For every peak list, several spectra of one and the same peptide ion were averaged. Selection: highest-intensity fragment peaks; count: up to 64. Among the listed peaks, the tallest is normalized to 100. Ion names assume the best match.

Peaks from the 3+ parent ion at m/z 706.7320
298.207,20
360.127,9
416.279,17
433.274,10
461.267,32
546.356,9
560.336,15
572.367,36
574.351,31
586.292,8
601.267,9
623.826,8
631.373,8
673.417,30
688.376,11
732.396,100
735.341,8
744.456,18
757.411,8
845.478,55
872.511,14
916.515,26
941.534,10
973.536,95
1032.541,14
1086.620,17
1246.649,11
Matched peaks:
y4	416.279
y6 +GV	572.367
y7 +C[Carbamidomethyl]	732.396
y8 +I	845.478
y9 +A	916.515
y10 +G	973.536
y11 +L	1086.620
y12 +C[Carbamidomethyl]	1246.649
y12++	623.826
b3 +ALL	298.207
b4 +Y	461.267
b5 +I	574.351
b6 +V	673.417
b7 +A	744.456
b8 +Q	872.511
b9 +C[Carbamidomethyl]	1032.541
a4	433.274
a5	546.356
internal AQC[Carbamidomethyl]	360.127
Sequence: ALLYIVAQC[Carbamidomethyl]LGAIC[Carbamidomethyl]GVGLVK (0.99)
Modifications: carbamidomethylation on C9 and carbamidomethylation on C14 | Chemical formula: C96H164N24O25S2 | Theoretical neutral mass: 2117.1741 Da | Intensity explained: 88% | Backbone bonds with an ion: 13 of 19

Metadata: The specimen is from Zea mays. Fragmentation used: CID.